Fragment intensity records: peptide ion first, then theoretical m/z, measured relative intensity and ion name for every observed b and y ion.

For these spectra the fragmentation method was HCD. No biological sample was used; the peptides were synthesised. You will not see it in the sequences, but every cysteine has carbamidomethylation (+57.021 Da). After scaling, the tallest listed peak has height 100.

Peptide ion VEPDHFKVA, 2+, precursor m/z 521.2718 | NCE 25
(189.123 7) (y2)
(229.118 43) (b2)
(317.218 1) (y3)
(407.216 100) (y7 2+)
(427.214 2) (b7 2+)
(464.287 3) (y4)
(471.738 7) (y8 2+)
(476.748 13) (b8 2+)
(578.257 2) (b5)
(601.346 4) (y5)
(716.373 2) (y6)
(813.425 66) (y7)
(853.420 6) (b7)
(942.468 1) (y8)

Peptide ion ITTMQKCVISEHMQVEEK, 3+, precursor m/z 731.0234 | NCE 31
(147.113 89) (y1)
(215.139 55) (b2)
(276.155 76) (y2)
(316.187 14) (b3)
(405.198 19) (y3)
(450.716 69) (y7 2+)
(504.266 17) (y4)
(515.237 13) (y8 2+)
(558.753 42) (y9 2+)
(575.286 14) (b5)
(615.295 42) (y10 2+)
(632.325 19) (y5)
(714.852 21) (b12 2+)
(744.845 19) (y12 2+)
(763.365 74) (y6)
(808.892 53) (y13 2+)
(844.402 15) (b14 2+)
(863.411 15) (b7)
(872.921 17) (y14 2+)
(900.424 56) (y7)
(938.442 43) (y15 2+)
(962.480 15) (b8)
(988.966 83) (y16 2+)
(1022.979 18) (b17 2+)
(1029.467 17) (y8)
(1116.499 100) (y9)
(1229.583 41) (y10)

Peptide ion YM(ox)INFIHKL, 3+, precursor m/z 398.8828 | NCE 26
(132.102 8) (y1)
(199.132 6) (y3 2+)
(255.674 3) (y4 2+)
(260.197 38) (y2)
(311.106 38) (b2)
(329.208 6) (y5 2+)
(386.229 15) (y6 2+)
(397.256 100) (y3)
(424.190 9) (b3)
(442.771 29) (y7 2+)
(510.340 23) (y4)
(516.289 41) (y8 2+)
(538.233 27) (b4)
(657.408 23) (y5)
(685.301 24) (b5)
(771.451 49) (y6)
(884.535 4) (y7)